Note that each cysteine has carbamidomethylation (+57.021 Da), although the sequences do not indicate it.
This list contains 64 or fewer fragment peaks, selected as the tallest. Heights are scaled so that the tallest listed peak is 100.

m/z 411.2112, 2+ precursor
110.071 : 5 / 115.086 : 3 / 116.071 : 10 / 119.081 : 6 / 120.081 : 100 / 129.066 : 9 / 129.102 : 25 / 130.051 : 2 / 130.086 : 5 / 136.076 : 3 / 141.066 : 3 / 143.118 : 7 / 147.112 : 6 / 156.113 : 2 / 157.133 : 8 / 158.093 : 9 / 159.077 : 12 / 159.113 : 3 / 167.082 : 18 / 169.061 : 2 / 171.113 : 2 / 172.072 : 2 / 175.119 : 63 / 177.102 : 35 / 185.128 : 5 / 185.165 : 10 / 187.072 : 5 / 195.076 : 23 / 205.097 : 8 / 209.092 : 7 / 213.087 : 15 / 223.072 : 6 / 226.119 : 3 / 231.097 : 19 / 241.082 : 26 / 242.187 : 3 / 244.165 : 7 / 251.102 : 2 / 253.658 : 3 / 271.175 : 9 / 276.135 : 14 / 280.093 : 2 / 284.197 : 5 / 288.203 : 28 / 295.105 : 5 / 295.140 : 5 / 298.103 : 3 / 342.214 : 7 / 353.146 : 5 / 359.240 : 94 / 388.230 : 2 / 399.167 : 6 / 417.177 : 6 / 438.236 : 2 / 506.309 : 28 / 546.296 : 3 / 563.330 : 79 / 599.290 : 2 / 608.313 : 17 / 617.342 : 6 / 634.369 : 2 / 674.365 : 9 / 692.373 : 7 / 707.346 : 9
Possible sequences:
- EEGFALR | confident, 99%
Theoretical neutral mass: 820.4079 Da
Mass error: -0.1 ppm
Cleavages seen: 6 of 6
Measured neutral mass: 820.408 Da
Order not fixed by the main ion series: none
Annotated peaks: 175.119 is y1+ +R; 288.203 is y2+ +L; 359.240 is y3+ +A; 506.309 is y4+ +F; 253.658 is y4++; 563.330 is y5+ +G; 692.373 is y6+ +E; 158.093 is y1-NH3+; 271.175 is y2-NH3+; 342.214 is y3-NH3+; 674.365 is y6-H2O+; 241.082 is b2-H2O+; 298.103 is b3-H2O+; 231.097 is a2+; 157.133 is internal AL-CO; 159.077 is internal EG-CO; 169.061 is internal EG-H2O; 177.102 is internal GF-CO; 185.128 is internal AL; 187.072 is internal EG; 205.097 is internal GF; 276.135 is internal GFA; 120.081 is F immonium

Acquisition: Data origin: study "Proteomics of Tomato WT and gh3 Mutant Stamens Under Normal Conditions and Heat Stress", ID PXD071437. The sample analysed here came from Solanum lycopersicum. enzyme=trypsin. Mass spectrometer used: Q Exactive.